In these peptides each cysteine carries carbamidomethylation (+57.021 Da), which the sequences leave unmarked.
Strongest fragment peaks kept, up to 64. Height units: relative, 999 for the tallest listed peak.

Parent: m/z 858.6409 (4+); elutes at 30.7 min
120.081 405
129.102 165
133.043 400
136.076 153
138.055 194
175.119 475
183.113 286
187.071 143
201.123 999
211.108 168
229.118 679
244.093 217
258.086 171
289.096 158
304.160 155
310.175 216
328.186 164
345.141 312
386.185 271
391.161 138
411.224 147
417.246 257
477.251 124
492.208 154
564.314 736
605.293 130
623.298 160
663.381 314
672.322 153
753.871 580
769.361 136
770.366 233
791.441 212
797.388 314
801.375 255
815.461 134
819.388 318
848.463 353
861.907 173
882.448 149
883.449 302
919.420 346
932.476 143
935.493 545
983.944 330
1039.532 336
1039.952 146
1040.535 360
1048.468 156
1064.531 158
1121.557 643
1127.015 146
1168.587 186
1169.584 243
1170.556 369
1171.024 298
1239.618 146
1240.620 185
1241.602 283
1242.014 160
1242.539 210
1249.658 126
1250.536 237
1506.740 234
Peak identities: y1+ +R = 175.119, y2+ +E = 304.160, y3+ +L = 417.246, y4+ +F = 564.314, y5+ +V = 663.381, y7+ +GA = 791.441, y8+ +G = 848.463, y9+ +S = 935.493, y10+ +E = 1064.531, y11+ +G = 1121.557, y12+ +K = 1249.658, y14+ +PC = 1506.740, y14++ = 753.871, y15++ +S = 797.388, y16++ +E = 861.907, y17++ +D = 919.420, y18++ +E = 983.944, y21++ +GTQ = 1127.015, y23++ +CS = 1250.536, b2+ +EV = 229.118, b3+ +V = 328.186, b6+ +TDQ = 672.322, b7+ +F = 819.388, b8+ +L = 932.476, y23-NH3++ = 1242.014, b2-H2O+ = 211.108, b3-H2O+ = 310.175, b4-H2O+ = 411.224, b7-H2O+ = 801.375, a2+ = 201.123, internal GE = 187.071, internal DQ = 244.093, internal TDQ = 345.141, internal PCK = 386.185, internal DQF = 391.161, internal TDQF = 492.208, imm. F = 120.081, imm. C(cam) = 133.043
Hits:
1) EVVTDQFLCSGTQEDESPCKGESGGAVFLER, very high
Modifications: only the fixed ones; Formula: C143H223N39O55S2; Calculated mass: 3430.5293 Da; Error: +1.5 ppm; Backbone bonds with an ion: 22 of 30; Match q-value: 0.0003; Organism: Homo sapiens; Neutral mass: 3430.534 Da; Order taken from the database: E1-V2, T4-Q6, C9-S10, G11-Q13, P18-C19, G25-A26

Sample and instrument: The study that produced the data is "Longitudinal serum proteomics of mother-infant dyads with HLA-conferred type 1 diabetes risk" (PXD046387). The sample derives from Homo sapiens. Serum proteomes were profiled longitudinally in mother-infant dyads with HLA-conferred type 1 diabetes susceptibility, where infants were weaned to extensively hydrolyzed or regular infant formula. Maternal samples were taken in pregnancy, at delivery and postpartum, and infant samples from cord blood onward, to study feeding effects, dyad correlations and perinatal and age-related changes. Conditions of this sample: material: cord blood serum; clinical group: HLA-conferred type 1 diabetes risk; time: birth. Proteins were digested with trypsin. Fragmentation was carried out by HCD, with Q Exactive HF as the instrument.